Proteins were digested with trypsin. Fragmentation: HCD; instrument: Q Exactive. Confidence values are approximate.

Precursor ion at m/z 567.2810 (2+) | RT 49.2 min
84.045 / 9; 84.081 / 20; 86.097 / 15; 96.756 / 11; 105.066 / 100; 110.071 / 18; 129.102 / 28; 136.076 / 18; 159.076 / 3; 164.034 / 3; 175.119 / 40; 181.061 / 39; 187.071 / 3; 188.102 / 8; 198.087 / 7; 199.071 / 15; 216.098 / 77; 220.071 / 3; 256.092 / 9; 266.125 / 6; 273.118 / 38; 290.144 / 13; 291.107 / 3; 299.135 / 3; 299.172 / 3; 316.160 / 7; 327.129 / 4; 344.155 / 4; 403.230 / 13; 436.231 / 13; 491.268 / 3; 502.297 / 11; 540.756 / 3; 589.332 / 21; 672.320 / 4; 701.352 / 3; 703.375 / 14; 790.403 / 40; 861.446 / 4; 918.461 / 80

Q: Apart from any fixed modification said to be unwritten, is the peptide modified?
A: No, there is none to report.

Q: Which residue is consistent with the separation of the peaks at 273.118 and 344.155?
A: Peak-to-peak difference 71.037; matches alanine (A), residue mass 71.037.

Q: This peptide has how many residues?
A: 11 amino acid residues.

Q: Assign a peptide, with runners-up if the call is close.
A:
#1 SQGASNSVIDR	very strong

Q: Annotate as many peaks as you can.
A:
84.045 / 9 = imm. Q-NH3; 84.081 / 20 = ?; 86.097 / 15 = imm. L/I; 96.756 / 11 = ?; 105.066 / 100 = ?; 110.071 / 18 = ?; 129.102 / 28 = ?; 136.076 / 18 = ?; 159.076 / 3 = internal AS; 164.034 / 3 = ?; 175.119 / 40 = y1; 181.061 / 39 = ?; 187.071 / 3 = ?; 188.102 / 8 = a2; 198.087 / 7 = b2-H2O; 199.071 / 15 = b2-NH3; 216.098 / 77 = b2; 220.071 / 3 = ?; 256.092 / 9 = b3-NH3; 266.125 / 6 = ?; 273.118 / 38 = b3; 290.144 / 13 = y2; 291.107 / 3 = ?; 299.135 / 3 = ?; 299.172 / 3 = ?; 316.160 / 7 = a4; 327.129 / 4 = b4-NH3; 344.155 / 4 = b4; 403.230 / 13 = y3; 436.231 / 13 = ?; 491.268 / 3 = ?; 502.297 / 11 = y4; 540.756 / 3 = ?; 589.332 / 21 = y5; 672.320 / 4 = ?; 701.352 / 3 = ?; 703.375 / 14 = y6; 790.403 / 40 = y7; 861.446 / 4 = y8; 918.461 / 80 = y9

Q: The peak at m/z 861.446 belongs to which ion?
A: mz=861.446; ion=y8; description=the last 8 residues (ASNSVIDR), charge 1+

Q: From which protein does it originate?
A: Tetraspanin (TRIADDRAFT_64199, B3S624, Trichoplax adhaerens), residues 174 to 184.

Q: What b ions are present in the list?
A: b2, b3 and b4.

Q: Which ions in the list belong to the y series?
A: y1, y2, y3, y4, y5, y6, y7, y8 and y9.